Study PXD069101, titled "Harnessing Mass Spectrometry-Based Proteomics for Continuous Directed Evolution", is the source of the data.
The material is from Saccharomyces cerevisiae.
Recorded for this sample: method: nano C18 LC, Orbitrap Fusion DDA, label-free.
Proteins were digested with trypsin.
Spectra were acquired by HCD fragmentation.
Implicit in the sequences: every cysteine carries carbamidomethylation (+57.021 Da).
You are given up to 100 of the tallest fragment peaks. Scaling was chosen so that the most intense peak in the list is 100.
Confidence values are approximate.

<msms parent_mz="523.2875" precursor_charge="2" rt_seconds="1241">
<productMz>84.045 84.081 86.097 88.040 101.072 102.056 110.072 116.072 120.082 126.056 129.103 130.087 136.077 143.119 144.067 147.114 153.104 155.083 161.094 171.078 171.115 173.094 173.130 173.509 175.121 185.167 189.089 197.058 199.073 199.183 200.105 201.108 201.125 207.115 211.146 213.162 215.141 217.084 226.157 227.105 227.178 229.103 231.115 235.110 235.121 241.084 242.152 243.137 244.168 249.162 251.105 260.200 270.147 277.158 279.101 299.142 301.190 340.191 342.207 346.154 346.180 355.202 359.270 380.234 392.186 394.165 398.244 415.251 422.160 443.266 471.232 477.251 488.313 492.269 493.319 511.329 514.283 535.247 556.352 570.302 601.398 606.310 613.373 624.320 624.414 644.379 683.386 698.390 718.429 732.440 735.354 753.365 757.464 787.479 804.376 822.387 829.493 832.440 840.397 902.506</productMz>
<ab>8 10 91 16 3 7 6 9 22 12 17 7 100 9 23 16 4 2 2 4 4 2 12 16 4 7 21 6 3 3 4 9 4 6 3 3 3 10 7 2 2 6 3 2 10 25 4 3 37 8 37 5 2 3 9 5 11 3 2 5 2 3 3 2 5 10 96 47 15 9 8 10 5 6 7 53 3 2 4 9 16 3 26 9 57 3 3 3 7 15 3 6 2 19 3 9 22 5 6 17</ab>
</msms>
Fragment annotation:
imm. K-NH3: 84.081
imm. L/I: 86.097
imm. D: 88.040
a1: 116.072
y1-H2O: 129.103
y1-NH3: 130.087
imm. Y: 136.077
b1: 144.067
y1: 147.114
int. PG: 155.083
int. IL-CO: 199.183
int. LP: 211.146
y2-H2O: 226.157
int. IL: 227.178
b2-H2O: 241.084
y2: 244.168
int. YI-CO: 249.162
int. DY-CO: 251.105
int. YI: 277.158
int. DY: 279.101
y3: 301.190
y4-H2O: 380.234
int. DYI: 392.186
a3: 394.165
y4: 398.244
b3: 422.160
y5: 511.329
precursor-H2O++: 514.283
b4: 535.247
y6: 624.414
y7: 787.479
y8: 902.506
First choice: (+42.01)-TDYILPGPK
Certainty: almost certain
PTMs: acetylation on the N-terminus
Formula: C49H76N10O15
Theoretical neutral mass: 1044.5492 Da
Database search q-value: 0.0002
Protein match: Phosphoribosylformylglycinamidine synthase (ADE6, P38972)
Protein's organism: Saccharomyces cerevisiae
Observed mass: 1044.560 Da